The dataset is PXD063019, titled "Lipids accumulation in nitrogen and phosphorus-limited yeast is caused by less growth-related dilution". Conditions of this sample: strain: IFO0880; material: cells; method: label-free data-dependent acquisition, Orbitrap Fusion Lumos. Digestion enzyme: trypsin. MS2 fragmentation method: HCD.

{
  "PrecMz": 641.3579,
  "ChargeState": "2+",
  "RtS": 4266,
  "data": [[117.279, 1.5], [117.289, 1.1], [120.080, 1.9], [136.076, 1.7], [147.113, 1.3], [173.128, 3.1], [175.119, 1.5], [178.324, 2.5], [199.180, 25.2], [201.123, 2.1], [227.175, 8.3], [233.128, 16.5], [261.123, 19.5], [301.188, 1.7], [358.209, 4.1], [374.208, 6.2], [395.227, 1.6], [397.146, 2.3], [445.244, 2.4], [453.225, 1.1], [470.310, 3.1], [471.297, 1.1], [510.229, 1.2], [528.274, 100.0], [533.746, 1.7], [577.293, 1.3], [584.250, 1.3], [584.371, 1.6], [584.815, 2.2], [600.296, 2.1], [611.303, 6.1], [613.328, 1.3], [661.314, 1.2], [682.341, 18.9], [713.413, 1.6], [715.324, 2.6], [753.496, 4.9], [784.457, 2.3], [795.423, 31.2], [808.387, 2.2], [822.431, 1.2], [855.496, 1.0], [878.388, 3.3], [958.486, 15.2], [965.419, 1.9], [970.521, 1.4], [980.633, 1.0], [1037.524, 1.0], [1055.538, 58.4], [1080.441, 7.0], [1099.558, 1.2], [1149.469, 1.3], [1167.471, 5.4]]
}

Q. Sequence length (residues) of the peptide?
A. It contains 11 residues.

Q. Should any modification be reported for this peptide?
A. The answer is no.

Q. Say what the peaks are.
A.
- immonium F, 120.080
- immonium Y, 136.076
- y1, 147.113
- a2, 199.180
- b2, 227.175
- internal-PY-CO, 233.128
- internal-PY, 261.123
- internal-IPY, 374.208
- y3, 395.227
- internal-PYIA, 445.244
- y9++, 528.274
- y10++, 584.815
- y5, 611.303
- internal-PYIASE, 661.314
- y6, 682.341
- y7, 795.423
- y8, 958.486
- y9-H2O, 1037.524
- y9, 1055.538

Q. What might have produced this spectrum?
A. IIPYIASEFTK, 0.99

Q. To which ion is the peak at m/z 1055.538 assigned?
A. The signal at m/z 1055.538 is annotated y9: the last 9 residues (PYIASEFTK), charge 1+.

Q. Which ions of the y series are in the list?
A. y1, y3, y5, y6, y7, y8, y9 and y10.